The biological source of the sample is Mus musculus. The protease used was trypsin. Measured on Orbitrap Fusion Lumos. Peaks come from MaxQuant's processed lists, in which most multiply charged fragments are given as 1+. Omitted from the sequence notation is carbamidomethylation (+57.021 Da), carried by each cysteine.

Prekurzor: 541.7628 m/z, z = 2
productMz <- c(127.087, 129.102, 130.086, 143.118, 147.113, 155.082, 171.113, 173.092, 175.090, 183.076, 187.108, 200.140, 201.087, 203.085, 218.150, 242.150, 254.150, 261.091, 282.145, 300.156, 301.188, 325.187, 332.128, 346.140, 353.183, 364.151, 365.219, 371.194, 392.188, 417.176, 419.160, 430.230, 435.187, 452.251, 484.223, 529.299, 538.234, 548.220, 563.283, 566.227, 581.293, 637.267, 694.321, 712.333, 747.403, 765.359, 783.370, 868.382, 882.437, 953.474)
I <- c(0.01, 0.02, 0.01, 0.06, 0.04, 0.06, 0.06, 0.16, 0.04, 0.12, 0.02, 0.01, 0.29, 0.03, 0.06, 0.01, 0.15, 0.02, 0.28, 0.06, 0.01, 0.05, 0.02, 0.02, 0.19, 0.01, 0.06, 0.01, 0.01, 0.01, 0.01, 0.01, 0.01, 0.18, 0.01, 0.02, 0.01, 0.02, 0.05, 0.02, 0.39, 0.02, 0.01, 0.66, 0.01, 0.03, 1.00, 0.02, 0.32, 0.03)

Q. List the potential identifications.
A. EAVAMESFAK
Estimated probability: 99%
Other possibilities: none close

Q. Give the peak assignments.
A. [(129.102, "y1-H2O"), (130.086, "y1-NH3"), (143.118, "int(AV-CO)"), (147.113, "y1"), (171.113, "int(AV)"), (173.092, "a2"), (175.090, "int(AM-CO)"), (183.076, "b2-H2O"), (200.140, "y2-H2O"), (201.087, "b2"), (203.085, "int(AM)"), (218.150, "y2"), (242.150, "int(AVA)"), (261.091, "int(ME)"), (282.145, "b3-H2O"), (300.156, "b3"), (332.128, "int(AME)"), (346.140, "int(ESF-H2O)"), (353.183, "b4-H2O"), (364.151, "int(ESF)"), (365.219, "y3"), (371.194, "b4"), (392.188, "y7²⁺"), (419.160, "int(AMES)"), (435.187, "int(ESFA)"), (452.251, "y4"), (484.223, "b5-H2O"), (563.283, "y5-H2O"), (581.293, "y5"), (694.321, "y6-H2O"), (712.333, "y6"), (765.359, "y7-H2O"), (783.370, "y7"), (882.437, "y8"), (953.474, "y9")]

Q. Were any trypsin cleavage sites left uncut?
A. No missed sites.

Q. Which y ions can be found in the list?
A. y1, y2, y3, y4, y5, y6, y7, y8 and y9.